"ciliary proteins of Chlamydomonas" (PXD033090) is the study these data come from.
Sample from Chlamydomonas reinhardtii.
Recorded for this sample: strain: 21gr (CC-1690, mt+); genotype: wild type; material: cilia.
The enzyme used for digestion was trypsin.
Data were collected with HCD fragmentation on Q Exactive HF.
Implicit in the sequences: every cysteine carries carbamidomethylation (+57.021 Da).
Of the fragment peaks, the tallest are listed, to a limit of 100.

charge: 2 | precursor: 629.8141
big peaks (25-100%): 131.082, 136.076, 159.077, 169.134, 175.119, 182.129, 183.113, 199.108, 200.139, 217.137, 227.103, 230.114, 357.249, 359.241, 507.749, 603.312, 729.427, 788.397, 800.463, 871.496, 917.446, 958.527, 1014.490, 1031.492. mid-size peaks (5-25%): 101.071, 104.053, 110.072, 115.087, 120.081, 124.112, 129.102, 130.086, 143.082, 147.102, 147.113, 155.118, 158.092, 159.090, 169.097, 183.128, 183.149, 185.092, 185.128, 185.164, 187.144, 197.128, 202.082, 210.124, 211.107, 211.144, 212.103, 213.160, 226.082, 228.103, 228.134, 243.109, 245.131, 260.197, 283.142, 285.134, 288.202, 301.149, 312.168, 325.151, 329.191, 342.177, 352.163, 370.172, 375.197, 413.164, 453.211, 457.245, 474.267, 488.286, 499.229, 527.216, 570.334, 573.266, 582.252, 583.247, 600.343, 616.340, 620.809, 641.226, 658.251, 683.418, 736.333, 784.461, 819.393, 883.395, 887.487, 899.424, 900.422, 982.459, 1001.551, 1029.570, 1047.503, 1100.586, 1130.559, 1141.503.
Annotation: y1 +R (175.12), y2 +L (288.20), y3 +A (359.24), y4 +D (474.27), y5 +E (603.31), y7 +QW (917.45), y8 +N (1031.49), y9 +V (1130.56), b2 +QV (228.13), b3 +N (342.18), y1-17 (158.09), y4-17 (457.25), y7-17 (900.42), b2-18 (210.12), b2-17 (211.11), b3-17 (325.15), b4-17 (453.21), a1 (101.07), a2 (200.14), parent-18^2+ (620.81), imm(W) (159.09)
Hits:
#1 QVNQWEDALR - 0.99
PTMs: none; Molecular formula: C54H83N17O18; Monoisotopic mass: 1257.6102 Da; Error: +2.7 ppm; Intensity explained: 21%; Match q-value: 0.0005; From protein: Intraflagellar transport protein 172 (IFT172, Q5DM57); Residues: 1073-1082; Residues the ladder does not order: Q4-W5